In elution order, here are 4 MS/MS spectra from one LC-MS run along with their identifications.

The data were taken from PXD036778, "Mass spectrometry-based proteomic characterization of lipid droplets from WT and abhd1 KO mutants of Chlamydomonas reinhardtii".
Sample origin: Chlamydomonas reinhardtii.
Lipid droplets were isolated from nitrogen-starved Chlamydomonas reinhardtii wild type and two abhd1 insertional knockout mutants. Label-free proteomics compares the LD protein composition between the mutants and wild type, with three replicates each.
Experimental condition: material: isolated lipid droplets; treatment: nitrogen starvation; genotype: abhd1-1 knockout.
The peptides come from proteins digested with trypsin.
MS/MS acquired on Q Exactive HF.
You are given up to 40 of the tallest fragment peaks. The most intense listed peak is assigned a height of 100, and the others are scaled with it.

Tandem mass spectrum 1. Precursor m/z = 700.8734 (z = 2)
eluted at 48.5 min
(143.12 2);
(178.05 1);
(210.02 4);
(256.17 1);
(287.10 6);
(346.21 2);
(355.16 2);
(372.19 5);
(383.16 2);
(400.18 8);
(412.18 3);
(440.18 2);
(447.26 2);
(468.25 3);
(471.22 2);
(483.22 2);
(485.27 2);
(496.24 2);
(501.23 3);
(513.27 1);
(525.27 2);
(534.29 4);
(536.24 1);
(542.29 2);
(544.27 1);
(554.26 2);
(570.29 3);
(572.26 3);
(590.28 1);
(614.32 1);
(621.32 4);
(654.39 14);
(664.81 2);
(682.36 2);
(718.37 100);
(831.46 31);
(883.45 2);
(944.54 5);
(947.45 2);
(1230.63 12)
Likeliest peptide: AVN[Deamidated]GNIIPSSTGAAK
How sure: 90%
Could also be: AVNGN[Deamidated]IIPSSTGAAK 5%
Too few site-determining ions to place the modification firmly.
Calculated mass: 1399.7307 Da; Backbone bonds with an ion: 8 of 14; Precursor neutral mass: 1399.732 Da
Ions assigned under the best match: 143.12 -> a2 | 287.10 -> int(N[Deamidated]GN) | 346.21 -> y4 | 400.18 -> int(N[Deamidated]GNI) | 440.18 -> b5-NH3 | 447.26 -> y5 | 501.23 -> int(PSSTGA) | 534.29 -> y6 | 542.29 -> a6 | 570.29 -> b6 | 621.32 -> y7 | 718.37 -> y8 | 831.46 -> y9 | 944.54 -> y10 | 1230.63 -> y13

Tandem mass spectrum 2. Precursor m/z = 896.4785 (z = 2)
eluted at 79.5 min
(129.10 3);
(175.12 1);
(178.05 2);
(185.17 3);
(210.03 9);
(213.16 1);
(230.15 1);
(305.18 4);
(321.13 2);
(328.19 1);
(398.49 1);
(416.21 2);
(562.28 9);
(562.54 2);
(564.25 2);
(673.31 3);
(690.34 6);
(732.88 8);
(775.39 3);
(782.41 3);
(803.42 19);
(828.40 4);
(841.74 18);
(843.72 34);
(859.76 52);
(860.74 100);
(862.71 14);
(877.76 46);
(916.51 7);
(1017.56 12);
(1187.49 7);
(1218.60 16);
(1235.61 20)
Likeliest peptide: VLDTKW[Dioxidation]TLLQEQGTK
How sure: 90%
Calculated mass: 1790.9414 Da; Backbone bonds with an ion: 8 of 14; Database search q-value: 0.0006; Precursor neutral mass: 1790.942 Da
Ions assigned: 129.10 -> y1-H2O | 185.17 -> a2 | 213.16 -> b2 | 230.15 -> y2-H2O | 305.18 -> y3 | 328.19 -> b3 | 416.21 -> y4-NH3 | 562.28 -> y5 | 690.34 -> y6 | 732.88 -> y12++ | 803.42 -> y7 | 916.51 -> y8 | 1017.56 -> y9 | 1218.60 -> y10-NH3

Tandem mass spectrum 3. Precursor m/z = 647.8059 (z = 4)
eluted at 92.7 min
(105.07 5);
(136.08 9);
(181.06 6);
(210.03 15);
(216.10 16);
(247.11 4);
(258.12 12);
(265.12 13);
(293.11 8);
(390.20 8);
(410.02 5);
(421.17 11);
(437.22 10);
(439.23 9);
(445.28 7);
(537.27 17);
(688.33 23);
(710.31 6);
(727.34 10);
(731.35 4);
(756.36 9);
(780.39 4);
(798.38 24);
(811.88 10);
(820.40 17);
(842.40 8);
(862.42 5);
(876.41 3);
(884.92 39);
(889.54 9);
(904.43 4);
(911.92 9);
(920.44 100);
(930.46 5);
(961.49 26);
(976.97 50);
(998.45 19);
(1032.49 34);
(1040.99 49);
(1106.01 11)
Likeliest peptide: SQYEQLAEQNRKDAEAW[Trp->Kynurenin]FNEK
How sure: 90%
Calculated mass: 2587.1939 Da; Backbone bonds with an ion: 11 of 20; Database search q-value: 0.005; Precursor neutral mass: 2587.194 Da
Ions assigned: 136.08 -> immonium Y | 216.10 -> b2 | 265.12 -> int(YE-CO) | 293.11 -> int(YE) | 390.20 -> y3 | 421.17 -> int(QYE) | 537.27 -> y4 | 710.31 -> y5-NH3 | 727.34 -> y5 | 731.35 -> b6-H2O | 756.36 -> y12++ | 798.38 -> y6 | 811.88 -> y13-NH3++ | 820.40 -> b7 | 876.41 -> y14-NH3++ | 884.92 -> y14++ | 911.92 -> y15-NH3++ | 920.44 -> y15++ | 976.97 -> y16++ | 998.45 -> y8 | 1032.49 -> y17-NH3++ | 1040.99 -> y17++

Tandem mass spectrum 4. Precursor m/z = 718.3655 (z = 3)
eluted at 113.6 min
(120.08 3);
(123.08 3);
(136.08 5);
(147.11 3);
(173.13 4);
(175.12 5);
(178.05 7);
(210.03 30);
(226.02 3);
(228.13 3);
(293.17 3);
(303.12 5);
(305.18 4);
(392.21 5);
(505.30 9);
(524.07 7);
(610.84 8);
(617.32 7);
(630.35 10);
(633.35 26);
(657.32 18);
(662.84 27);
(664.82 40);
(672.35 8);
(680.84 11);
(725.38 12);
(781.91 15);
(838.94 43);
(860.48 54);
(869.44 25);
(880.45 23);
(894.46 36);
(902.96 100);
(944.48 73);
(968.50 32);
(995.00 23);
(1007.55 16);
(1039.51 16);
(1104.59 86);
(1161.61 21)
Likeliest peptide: VTM[Oxidation]QNLNDRLASYLENVR at M+1
How sure: 90%
Calculated mass: 2151.0743 Da; Backbone bonds with an ion: 8 of 17; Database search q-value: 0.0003; Precursor neutral mass: 2152.075 Da (M+1 peak)
Ions assigned: 136.08 -> immonium Y | 173.13 -> a2 | 175.12 -> y1 | 610.84 -> y10++ | 630.35 -> y5 | 725.38 -> y12++ | 781.91 -> y13++ | 838.94 -> y14++ | 880.45 -> y7 | 894.46 -> y15-NH3++ | 902.96 -> y15++